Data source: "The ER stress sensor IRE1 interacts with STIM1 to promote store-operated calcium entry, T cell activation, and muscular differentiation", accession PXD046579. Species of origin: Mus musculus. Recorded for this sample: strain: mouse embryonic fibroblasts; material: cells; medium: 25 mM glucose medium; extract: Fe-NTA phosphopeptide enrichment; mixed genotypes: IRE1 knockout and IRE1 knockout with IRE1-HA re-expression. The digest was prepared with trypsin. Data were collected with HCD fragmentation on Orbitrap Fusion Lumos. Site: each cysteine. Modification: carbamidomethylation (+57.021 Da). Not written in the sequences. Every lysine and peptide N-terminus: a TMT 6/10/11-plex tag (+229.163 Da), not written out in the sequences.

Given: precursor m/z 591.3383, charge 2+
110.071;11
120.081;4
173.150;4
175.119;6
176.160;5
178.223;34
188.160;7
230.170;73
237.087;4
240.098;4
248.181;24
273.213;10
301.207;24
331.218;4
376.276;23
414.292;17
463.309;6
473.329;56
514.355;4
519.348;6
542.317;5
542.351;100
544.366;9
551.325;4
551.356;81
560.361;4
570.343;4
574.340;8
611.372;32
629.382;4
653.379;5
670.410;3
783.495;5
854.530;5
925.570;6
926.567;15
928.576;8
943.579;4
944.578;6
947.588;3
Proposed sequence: AGVT[Phospho]APK (prob. 99%)
Modified residues: phosphorylation on T4
Elemental formula: C44[13C]8H91N10[15N]2O16P
Theoretical neutral mass: 1180.6623 Da
Matched intensity: 52%
Bond coverage: 4 of 6
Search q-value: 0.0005
From protein: Ankyrin repeat and LEM domain-containing protein 2 (Ankle2, Q6P1H6)
Position in protein: 195-201
Species: Mus musculus
Annotated peaks: 230.170 = tag ion | 273.213 = a1 | 301.207 = b1 | 376.276 = y1 | 473.329 = y2 | 542.351 = prec-H3PO4++ | 544.366 = y3 | 611.372 = b5-H3PO4 | 783.495 = y6-H3PO4